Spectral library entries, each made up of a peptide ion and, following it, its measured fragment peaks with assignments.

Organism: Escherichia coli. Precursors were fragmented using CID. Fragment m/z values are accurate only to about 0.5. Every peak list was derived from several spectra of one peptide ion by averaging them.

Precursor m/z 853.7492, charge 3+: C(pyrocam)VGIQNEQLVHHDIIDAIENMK
- 385.10 (I=12)
- 413.00 (I=10) (b4)
- 649.90 (I=16) (y11(2+))
- 705.20 (I=32) (y6)
- 706.30 (I=9) (y6 iso1)
- 710.70 (I=43)
- 716.40 (I=15) (y18(3+))
- 718.40 (I=47) (y12(2+))
- 748.80 (I=11)
- 754.40 (I=10)
- 757.40 (I=36) (b13(2+))
- 758.00 (I=10)
- 767.70 (I=29) (y13(2+))
- 768.30 (I=16)
- 773.10 (I=28) (y20(3+))
- 774.10 (I=11)
- 784.20 (I=16) (b7)
- 800.00 (I=12)
- 800.60 (I=8)
- 804.30 (I=8)
- 814.00 (I=37) (b14(2+))
- 815.00 (I=11)
- 820.20 (I=22) (y7)
- 821.30 (I=9) (y7 iso1)
- 824.50 (I=27) (y14(2+))
- 826.00 (I=9)
- 835.30 (I=10)
- 836.40 (I=10)
- 842.30 (I=19)
- 879.70 (I=20)
- 880.50 (I=11)
- 888.60 (I=10) (y15(2+))
- 919.40 (I=8)
- 922.10 (I=13)
- 928.10 (I=31) (b16(2+))
- 933.30 (I=26) (y8)
- 934.30 (I=12) (y8 iso1)
- 937.30 (I=9)
- 944.10 (I=22)
- 953.10 (I=23) (y16(2+))
- 954.20 (I=8)
- 963.50 (I=16) (b17(2+))
- 992.20 (I=9)
- 993.00 (I=9)
- 1001.50 (I=17)
- 1002.00 (I=12)
- 1010.10 (I=100) (y17(2+))
- 1011.10 (I=22)
- 1020.00 (I=10) (b18(2+))
- 1025.30 (I=18) (b9)
- 1046.30 (I=12) (y9)
- 1056.60 (I=17)
- 1057.40 (I=13)
- 1065.20 (I=85)
- 1065.90 (I=71)
- 1066.70 (I=30)
- 1074.00 (I=33)
- 1074.30 (I=37) (y18(2+))
- 1085.00 (I=13)
- 1141.60 (I=11) (b20(2+))
- 1142.30 (I=9)
- 1161.40 (I=10) (y10)
- 1207.50 (I=9)
- 1261.60 (I=12) (b11)
Estimated probability: 0.99

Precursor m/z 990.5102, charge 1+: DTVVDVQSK
- 298.00 (I=11)
- 344.10 (I=33)
- 344.80 (I=16)
- 345.10 (I=32)
- 345.40 (I=20)
- 362.30 (I=31) (y3)
- 397.10 (I=10) (b4-18)
- 413.20 (I=9)
- 415.00 (I=15)
- 430.10 (I=7)
- 441.10 (I=8)
- 443.20 (I=8) (y4-18)
- 461.40 (I=53) (y4)
- 462.30 (I=14) (y4 iso1)
- 484.30 (I=10)
- 496.10 (I=12)
- 511.10 (I=17)
- 511.60 (I=9)
- 512.10 (I=26) (b5-18)
- 513.30 (I=8)
- 514.30 (I=7)
- 530.30 (I=18) (b5)
- 531.00 (I=8)
- 559.30 (I=8)
- 576.30 (I=57) (y5)
- 578.00 (I=8)
- 583.40 (I=8)
- 593.20 (I=7)
- 610.60 (I=11)
- 611.30 (I=29) (b6-18)
- 612.10 (I=14)
- 628.60 (I=16)
- 629.10 (I=47) (b6)
- 629.40 (I=31)
- 630.30 (I=13)
- 640.20 (I=12)
- 646.20 (I=10)
- 657.30 (I=9) (y6-18)
- 675.10 (I=38) (y6)
- 676.30 (I=16)
- 693.80 (I=7)
- 727.30 (I=8)
- 739.30 (I=14) (b7-18)
- 740.30 (I=9)
- 745.30 (I=7)
- 757.10 (I=13)
- 773.50 (I=10)
- 774.20 (I=13)
- 774.80 (I=9)
- 808.20 (I=8)
- 826.30 (I=19) (b8-18)
- 844.30 (I=19) (b8)
- 844.70 (I=9)
- 856.70 (I=9)
- 857.20 (I=10)
- 857.80 (I=8)
- 875.40 (I=92) (y8)
- 876.20 (I=37)
- 946.50 (I=10)
- 954.50 (I=12)
- 954.90 (I=8)
- 955.30 (I=10)
- 972.50 (I=100) (precursor-18)
- 973.50 (I=79)
Estimated probability: 0.99

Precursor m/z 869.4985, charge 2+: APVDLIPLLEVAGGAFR
- 450.30 (I=6) (y4)
- 478.10 (I=5) (b5-18)
- 495.30 (I=5)
- 496.30 (I=8) (b5)
- 507.30 (I=12) (y5)
- 578.30 (I=5) (y6)
- 581.20 (I=11) (a6)
- 591.30 (I=6) (b6-18)
- 609.30 (I=44) (b6)
- 610.30 (I=9) (b6 iso1)
- 756.20 (I=5)
- 757.30 (I=4)
- 762.90 (I=4)
- 773.10 (I=4)
- 788.30 (I=6) (y8-18)
- 788.80 (I=6)
- 801.50 (I=6) (b8-18)
- 803.80 (I=6)
- 806.40 (I=9) (y8)
- 807.80 (I=7)
- 812.30 (I=6)
- 817.30 (I=6)
- 819.00 (I=5)
- 825.30 (I=6)
- 826.50 (I=5)
- 833.70 (I=5)
- 835.30 (I=7)
- 836.50 (I=5)
- 838.60 (I=6)
- 841.10 (I=4)
- 844.60 (I=8)
- 846.00 (I=8)
- 846.60 (I=5)
- 847.70 (I=5)
- 851.50 (I=24)
- 852.50 (I=27)
- 853.40 (I=15)
- 854.50 (I=7)
- 857.10 (I=9)
- 859.80 (I=22)
- 861.50 (I=10)
- 872.50 (I=11)
- 895.60 (I=6)
- 932.40 (I=8)
- 951.70 (I=4)
- 977.90 (I=7)
- 1033.80 (I=5)
- 1034.40 (I=6)
- 1076.70 (I=7)
- 1077.30 (I=6)
- 1089.00 (I=7)
- 1097.80 (I=8)
- 1098.50 (I=5)
- 1124.00 (I=7)
- 1129.60 (I=100) (y11)
- 1130.60 (I=39) (y11 iso1)
- 1143.80 (I=5)
- 1147.30 (I=5)
- 1160.30 (I=6)
- 1211.60 (I=6)
- 1231.50 (I=8) (b12)
- 1242.80 (I=11) (y12)
- 1243.70 (I=6) (y12 iso1)
- 1388.50 (I=4)
Estimated probability: 0.99

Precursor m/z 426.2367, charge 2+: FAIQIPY
- 182.10 (I=3) (y1)
- 219.20 (I=1)
- 242.20 (I=1)
- 279.20 (I=78) (y2)
- 280.20 (I=4)
- 303.90 (I=1)
- 313.30 (I=2)
- 332.30 (I=3) (b3)
- 335.70 (I=2)
- 355.30 (I=1)
- 380.40 (I=1)
- 392.30 (I=16) (y3)
- 393.20 (I=2) (y3 iso1)
- 398.40 (I=2)
- 403.30 (I=1)
- 443.30 (I=3) (b4-17)
- 445.20 (I=3)
- 460.20 (I=18) (b4)
- 461.20 (I=2) (b4 iso1)
- 520.00 (I=1)
- 528.30 (I=2)
- 545.30 (I=6) (a5)
- 546.40 (I=1)
- 555.70 (I=1)
- 556.20 (I=9) (b5-17)
- 557.30 (I=2) (b5-17 iso1)
- 573.30 (I=100) (b5)
- 574.30 (I=12) (b5 iso1)
- 633.40 (I=2)
- 653.40 (I=1)
- 670.30 (I=13) (b6)
- 671.40 (I=2) (b6 iso1)
Estimated probability: 0.99